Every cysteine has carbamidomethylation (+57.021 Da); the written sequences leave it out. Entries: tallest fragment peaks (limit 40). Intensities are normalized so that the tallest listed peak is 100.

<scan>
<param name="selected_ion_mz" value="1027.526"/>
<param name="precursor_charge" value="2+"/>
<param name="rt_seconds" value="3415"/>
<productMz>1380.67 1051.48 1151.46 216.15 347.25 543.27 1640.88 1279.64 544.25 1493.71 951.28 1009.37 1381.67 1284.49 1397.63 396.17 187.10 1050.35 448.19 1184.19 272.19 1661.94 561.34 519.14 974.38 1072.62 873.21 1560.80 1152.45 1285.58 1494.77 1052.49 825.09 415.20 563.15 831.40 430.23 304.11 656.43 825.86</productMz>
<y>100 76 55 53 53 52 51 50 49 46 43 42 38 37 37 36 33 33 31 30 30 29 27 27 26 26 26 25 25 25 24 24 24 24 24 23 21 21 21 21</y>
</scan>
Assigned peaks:
187.10  a2
272.19  b3
347.25  y3
396.17  b5-H2O
430.23  y4-H2O
448.19  y4
543.27  b6-H2O
561.34  b6
563.15  y5
656.43  b7-H2O
951.28  y8
1050.35  y9
1151.46  y10
1152.45  y10 isotope
1279.64  y11
1380.67  y12
1381.67  y12 isotope
1493.71  y13
1494.77  y13 isotope
1640.88  y14
Plausible peptides:
  TIGAAFLTQTVCLDDTTVK 0.99
Elemental formula: C89H148N22O31S
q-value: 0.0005
Neutral mass: 2053.037 Da

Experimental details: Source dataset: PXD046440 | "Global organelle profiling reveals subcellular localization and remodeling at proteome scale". The study covers Homo sapiens and Human coronavirus OC43. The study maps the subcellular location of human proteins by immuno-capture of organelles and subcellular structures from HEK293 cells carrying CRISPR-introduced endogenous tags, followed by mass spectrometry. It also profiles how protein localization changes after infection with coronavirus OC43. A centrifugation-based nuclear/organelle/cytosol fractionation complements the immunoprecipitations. Recorded for this sample: strain: HEK293; material: cells. Proteins were subjected to digestion with trypsin. The instrument in this experiment was Orbitrap Fusion Lumos; ions were fragmented by HCD. Expect fragment mass errors of up to 0.5 m/z.